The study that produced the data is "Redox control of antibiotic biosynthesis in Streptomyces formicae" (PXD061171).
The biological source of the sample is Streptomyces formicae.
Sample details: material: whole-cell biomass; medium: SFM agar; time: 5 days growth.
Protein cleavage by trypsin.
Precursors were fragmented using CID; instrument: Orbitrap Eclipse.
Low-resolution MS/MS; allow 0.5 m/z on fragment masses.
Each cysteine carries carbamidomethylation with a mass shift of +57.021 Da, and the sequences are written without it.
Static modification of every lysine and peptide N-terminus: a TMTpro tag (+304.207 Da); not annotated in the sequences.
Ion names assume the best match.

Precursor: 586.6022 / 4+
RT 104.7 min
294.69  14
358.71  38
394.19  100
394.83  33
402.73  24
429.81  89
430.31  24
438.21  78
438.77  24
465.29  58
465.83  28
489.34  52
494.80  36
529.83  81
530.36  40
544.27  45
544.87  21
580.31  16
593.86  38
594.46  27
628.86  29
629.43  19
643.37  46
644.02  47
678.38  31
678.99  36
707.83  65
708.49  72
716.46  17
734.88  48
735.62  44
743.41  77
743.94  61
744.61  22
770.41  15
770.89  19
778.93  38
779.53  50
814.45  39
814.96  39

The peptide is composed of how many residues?
A total of 17 residues.

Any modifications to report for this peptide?
No modification to report.

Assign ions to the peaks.
402.73 = y4^2, 593.86 = y8^2, 643.37 = y9^2 +V, 707.83 = y10^2 +E, 743.41 = y11^2 +A, 778.93 = y12^2 +A, 814.96 = y13^2 +A, 489.34 = b2 +AL, 294.69 = b3^2 +V, 716.46 = b4 +Q, 529.83 = b8^2, 628.86 = b10^2 +VV, 678.38 = b11^2 +V, 734.88 = b12^2 +L

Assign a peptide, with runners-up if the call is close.
ALVQAAAEVVVLADHTK
Probability correct: 99%